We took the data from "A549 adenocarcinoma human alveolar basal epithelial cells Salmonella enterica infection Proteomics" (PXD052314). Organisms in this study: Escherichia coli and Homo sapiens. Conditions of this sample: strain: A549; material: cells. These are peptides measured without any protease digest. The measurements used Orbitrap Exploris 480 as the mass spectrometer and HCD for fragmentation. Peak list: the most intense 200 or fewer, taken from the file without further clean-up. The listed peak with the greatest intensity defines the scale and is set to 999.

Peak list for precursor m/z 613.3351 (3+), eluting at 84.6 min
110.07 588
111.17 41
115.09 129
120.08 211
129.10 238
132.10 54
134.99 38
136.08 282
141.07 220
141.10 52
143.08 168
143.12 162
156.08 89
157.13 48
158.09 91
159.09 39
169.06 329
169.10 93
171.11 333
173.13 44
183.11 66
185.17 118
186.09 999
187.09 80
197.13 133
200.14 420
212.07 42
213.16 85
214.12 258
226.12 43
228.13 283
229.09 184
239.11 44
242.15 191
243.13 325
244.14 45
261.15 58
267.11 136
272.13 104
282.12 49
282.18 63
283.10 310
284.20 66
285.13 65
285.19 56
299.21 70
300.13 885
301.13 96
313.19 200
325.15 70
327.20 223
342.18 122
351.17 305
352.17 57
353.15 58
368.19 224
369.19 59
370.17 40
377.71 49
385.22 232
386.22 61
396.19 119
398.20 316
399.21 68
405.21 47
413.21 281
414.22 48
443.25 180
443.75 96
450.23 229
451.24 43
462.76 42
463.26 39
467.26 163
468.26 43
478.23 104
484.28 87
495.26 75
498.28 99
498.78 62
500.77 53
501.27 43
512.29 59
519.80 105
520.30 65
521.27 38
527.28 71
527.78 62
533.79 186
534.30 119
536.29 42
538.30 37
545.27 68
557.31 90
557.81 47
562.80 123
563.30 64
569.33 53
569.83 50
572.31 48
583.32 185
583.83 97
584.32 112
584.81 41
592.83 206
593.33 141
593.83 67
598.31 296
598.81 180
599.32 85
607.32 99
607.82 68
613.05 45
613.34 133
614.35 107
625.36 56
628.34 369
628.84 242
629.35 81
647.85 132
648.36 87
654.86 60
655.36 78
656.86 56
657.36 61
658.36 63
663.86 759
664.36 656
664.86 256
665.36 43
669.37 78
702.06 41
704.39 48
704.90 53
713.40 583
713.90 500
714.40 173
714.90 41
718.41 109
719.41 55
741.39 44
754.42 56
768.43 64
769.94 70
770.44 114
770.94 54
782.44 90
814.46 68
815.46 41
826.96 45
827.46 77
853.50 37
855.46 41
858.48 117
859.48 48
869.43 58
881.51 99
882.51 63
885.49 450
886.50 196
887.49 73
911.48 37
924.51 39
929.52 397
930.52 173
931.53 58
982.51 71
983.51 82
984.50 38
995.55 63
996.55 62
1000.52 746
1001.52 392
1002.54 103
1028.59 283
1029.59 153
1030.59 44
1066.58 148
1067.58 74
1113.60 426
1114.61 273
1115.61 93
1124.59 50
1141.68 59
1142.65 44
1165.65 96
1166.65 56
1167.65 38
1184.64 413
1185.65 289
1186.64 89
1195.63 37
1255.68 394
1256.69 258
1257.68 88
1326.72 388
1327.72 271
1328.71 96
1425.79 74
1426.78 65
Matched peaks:
b2: 186.09
b3: 300.13
y12²⁺: 663.86
y8: 1000.52
y12²⁺ isotope: 664.36
H immonium: 110.07
y13²⁺: 713.40
y13²⁺ isotope: 713.90
y7: 885.49
y9: 1113.60
int NL-CO: 200.14
y10: 1184.64
y11: 1255.68
y8 isotope: 1001.52
y12: 1326.72
y11²⁺: 628.34
int VA: 171.11
b2-NH3: 169.06
y2-H2O: 243.13
y3: 398.20
b3-NH3: 283.10
y10 isotope: 1185.65
int NL: 228.13
b4: 413.21
y9 isotope: 1114.61
y12 isotope: 1327.72
y11 isotope: 1256.69
int AAA: 214.12
y12²⁺ 2nd isotope: 664.86
y11²⁺ isotope: 628.84
a4: 385.22
int NLV: 327.20
F immonium: 120.08
y10²⁺: 592.83
int VAAA: 313.19
y7 isotope: 886.50
int VAA: 242.15
b6: 583.32
int NN: 229.09
y7²⁺: 443.25
y13²⁺ 2nd isotope: 714.40
int AA: 143.08
int VA-CO: 143.12
y10²⁺ isotope: 593.33
int HE: 267.11
int AA-CO: 115.09
int NNL: 342.18
b4-NH3: 396.19
int LV-CO: 185.17
y14²⁺ isotope: 770.44
b6 isotope: 584.32
a3: 272.13
y7²⁺ isotope: 443.75
b3 isotope: 301.13
y9 2nd isotope: 1115.61
a2: 158.09
y9²⁺: 557.31
y10 2nd isotope: 1186.64
y11 2nd isotope: 1257.68
int LV: 213.16
y11²⁺ 2nd isotope: 629.35
b2 isotope: 187.09
y12-H2O²⁺ isotope: 655.36
y15²⁺ isotope: 827.46
b5-NH3: 495.26
y13: 1425.79
y8-H2O: 982.51
y14²⁺: 769.94
y3 isotope: 399.21
y4: 545.27
y6: 814.46
y10²⁺ 2nd isotope: 593.83
int LVA: 284.20
int FH: 285.13
y5: 658.36
a4 isotope: 386.22
y12-H2O²⁺: 654.86
b5: 512.29
y2: 261.15
y1: 132.10
y14²⁺ 2nd isotope: 770.94
y13-H2O²⁺ isotope: 704.90
y8²⁺: 500.77
b3-H2O: 282.12
y13-H2O²⁺: 704.39
y9²⁺ isotope: 557.81
y15²⁺: 826.96
y2-H2O isotope: 244.14
int HE-CO: 239.11
y12²⁺ 3rd isotope: 665.36
y8²⁺ isotope: 501.27
y13²⁺ 3rd isotope: 714.90
y6 isotope: 815.46
Peptide call: ANNLVAAAIDARIFHEL - confident
PTMs: none
Calculated mass: 1836.9846 Da
Share of listed intensity explained: 67%
Cleavages seen: 15 of 16
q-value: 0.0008
Species: Homo sapiens
Residues the ladder does not order: A1-N2